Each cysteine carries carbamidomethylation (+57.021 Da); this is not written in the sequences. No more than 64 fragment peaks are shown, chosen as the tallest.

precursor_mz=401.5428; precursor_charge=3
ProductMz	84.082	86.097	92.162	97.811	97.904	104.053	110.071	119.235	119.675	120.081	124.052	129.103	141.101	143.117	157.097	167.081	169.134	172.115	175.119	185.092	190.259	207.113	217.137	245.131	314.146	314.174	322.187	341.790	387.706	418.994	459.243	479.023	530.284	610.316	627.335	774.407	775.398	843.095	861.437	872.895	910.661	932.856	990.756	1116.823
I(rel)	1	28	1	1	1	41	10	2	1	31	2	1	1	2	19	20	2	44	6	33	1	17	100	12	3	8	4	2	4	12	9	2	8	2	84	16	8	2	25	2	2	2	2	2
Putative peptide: MLPSFPAHFR
Probability: 0.99
Theoretical neutral mass: 1201.6066 Da
Precursor error: -0.1 ppm
Explained intensity: 80%
Bond coverage: 8 of 9
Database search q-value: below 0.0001
From protein: Orotate phosphoribosyltransferase (pyrE, A0A060HR74)
Residues: 42-51
Explained peaks: 175.12 is y1 | 322.19 is y2 | 459.24 is y3 | 530.28 is y4 | 627.34 is y5 | 314.17 is y5^2 | 774.41 is y6 | 387.71 is y6^2 | 861.44 is y7 | 245.13 is b2 | 217.14 is a2 | 157.10 is int(PS-28) | 167.08 is int(PS-18) | 185.09 is int(PS) | 86.10 is immonium L/I | 104.05 is immonium M | 110.07 is immonium H | 120.08 is immonium F

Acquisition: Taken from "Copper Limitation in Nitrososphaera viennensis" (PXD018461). The sample analysed here came from Nitrososphaera viennensis EN76. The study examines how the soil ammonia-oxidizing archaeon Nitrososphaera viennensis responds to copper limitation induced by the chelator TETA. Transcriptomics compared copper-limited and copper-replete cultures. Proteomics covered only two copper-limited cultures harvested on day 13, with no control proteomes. Experimental condition: strain: EN76; material: cells; treatment: copper limitation (TETA chelator); time: 13 days; extract: TRIzol protein extract. enzyme=trypsin. Measured on Q Exactive Plus. The software merged each recognised isotope cluster into one peak at charge 1.